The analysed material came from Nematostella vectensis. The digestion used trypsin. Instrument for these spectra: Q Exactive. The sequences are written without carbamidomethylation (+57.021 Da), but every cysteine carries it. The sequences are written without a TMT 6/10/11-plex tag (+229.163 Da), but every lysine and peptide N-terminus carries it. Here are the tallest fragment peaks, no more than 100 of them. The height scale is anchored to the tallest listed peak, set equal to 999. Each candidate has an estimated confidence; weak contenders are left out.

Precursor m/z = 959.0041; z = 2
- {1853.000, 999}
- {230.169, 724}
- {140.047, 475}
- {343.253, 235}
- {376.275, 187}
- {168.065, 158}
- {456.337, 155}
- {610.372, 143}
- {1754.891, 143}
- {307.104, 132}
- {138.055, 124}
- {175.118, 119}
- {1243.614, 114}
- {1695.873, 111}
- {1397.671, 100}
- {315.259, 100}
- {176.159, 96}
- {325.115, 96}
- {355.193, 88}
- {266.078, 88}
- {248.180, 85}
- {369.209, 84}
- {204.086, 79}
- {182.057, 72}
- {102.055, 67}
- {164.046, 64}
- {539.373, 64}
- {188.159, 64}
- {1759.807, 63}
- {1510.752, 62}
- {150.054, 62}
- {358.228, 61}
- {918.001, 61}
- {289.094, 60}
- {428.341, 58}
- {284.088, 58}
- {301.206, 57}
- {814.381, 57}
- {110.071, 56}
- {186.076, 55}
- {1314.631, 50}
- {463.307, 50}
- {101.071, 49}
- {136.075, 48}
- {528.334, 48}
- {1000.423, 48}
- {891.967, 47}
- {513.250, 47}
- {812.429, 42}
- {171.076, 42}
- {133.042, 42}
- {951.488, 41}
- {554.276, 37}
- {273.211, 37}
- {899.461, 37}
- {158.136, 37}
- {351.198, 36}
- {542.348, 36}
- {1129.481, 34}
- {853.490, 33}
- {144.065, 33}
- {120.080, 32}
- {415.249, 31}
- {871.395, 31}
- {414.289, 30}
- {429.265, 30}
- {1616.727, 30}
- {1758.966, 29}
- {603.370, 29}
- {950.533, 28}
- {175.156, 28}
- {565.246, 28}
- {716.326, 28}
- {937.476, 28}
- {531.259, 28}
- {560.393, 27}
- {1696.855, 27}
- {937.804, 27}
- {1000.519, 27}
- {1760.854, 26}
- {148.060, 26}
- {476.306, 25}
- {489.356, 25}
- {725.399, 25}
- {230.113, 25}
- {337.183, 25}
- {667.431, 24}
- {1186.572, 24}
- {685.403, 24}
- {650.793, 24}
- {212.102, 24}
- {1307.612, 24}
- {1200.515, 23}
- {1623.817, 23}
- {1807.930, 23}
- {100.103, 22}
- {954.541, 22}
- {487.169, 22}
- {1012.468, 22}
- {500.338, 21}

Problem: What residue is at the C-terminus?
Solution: Lysine, symbol K.

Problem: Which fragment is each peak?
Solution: 376.275 (y1), 463.307 (y2), 610.372 (y3), 725.399 (y4), 812.429 (y5), 899.461 (y6), 1000.519 (y7), 1186.572 (y9), 1314.631 (y11), 343.253 (b1), 456.337 (b2), 603.370 (b3), 1307.612 (b11), 1397.671 (y12-CH4SO), 1510.752 (y13-CH4SO), 539.373 (b3-CH4SO), 667.431 (b5-CH4SO), 853.490 (b7-CH4SO), 954.541 (b8-CH4SO), 315.259 (a1), 428.341 (a2), 102.055 (imm. E), 120.080 (imm. F), 230.169 (cleaved tag)

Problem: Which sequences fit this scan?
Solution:
- LLM[+15.9949]AGGETSSDFSK (prob. 99%)

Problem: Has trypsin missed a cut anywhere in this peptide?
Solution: Zero.

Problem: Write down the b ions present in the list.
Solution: b1, b2, b3 and b11.

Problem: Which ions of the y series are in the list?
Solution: y1, y2, y3, y4, y5, y6, y7, y9 and y11.

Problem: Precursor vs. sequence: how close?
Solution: The error is -1.6 ppm, given a calculated m/z of 959.0056.